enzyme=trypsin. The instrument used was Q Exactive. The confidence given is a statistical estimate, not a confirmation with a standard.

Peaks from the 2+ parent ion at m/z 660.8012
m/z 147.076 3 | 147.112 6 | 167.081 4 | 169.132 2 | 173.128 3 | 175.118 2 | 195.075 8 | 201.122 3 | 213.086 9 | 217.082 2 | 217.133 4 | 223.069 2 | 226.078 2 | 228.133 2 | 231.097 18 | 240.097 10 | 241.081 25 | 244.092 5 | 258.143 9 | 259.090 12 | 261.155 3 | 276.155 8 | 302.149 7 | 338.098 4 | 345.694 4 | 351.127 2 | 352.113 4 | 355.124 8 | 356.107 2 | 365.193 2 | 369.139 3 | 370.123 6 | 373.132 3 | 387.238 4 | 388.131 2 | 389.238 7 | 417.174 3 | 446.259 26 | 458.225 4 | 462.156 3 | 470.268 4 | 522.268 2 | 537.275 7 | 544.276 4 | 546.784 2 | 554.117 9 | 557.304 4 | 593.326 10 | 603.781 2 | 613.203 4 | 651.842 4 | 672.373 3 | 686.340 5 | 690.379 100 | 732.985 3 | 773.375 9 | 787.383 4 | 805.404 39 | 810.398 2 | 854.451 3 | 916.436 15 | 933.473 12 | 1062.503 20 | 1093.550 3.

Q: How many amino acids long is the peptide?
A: 11 residues long.

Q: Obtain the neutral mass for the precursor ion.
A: Applying (m/z − 1.00728) × 2 yields 1319.588 Da.

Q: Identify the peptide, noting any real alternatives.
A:
- EEEQDPFGLEK (prob. 0.99)

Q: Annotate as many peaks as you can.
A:
- 690.379: y6
- 805.404: y7
- 446.259: y4
- 241.081: b2-H2O
- 1062.503: y9
- 231.097: a2
- 916.436: y8-NH3
- 933.473: y8
- 259.090: b2
- 593.326: y5
- 213.086: internal DP
- 258.143: y2-H2O
- 355.124: internal EQD-H2O
- 276.155: y2
- 389.238: y3
- 302.149: internal PFG
- 147.112: y1
- 370.123: b3-H2O
- 244.092: internal QD
- 544.276: internal PFGLE
- 458.225: y8-H2O++
- 613.203: b5-H2O
- 345.694: y6++
- 373.132: internal EQD
- 672.373: y6-H2O
- 417.174: internal DPFG
- 388.131: b3

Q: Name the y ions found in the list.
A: y1, y2, y3, y4, y5, y6, y7, y8 and y9.

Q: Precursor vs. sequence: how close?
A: The theoretical m/z is 660.8013, which gives an error of -0.2 ppm.

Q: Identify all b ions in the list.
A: b2 and b3.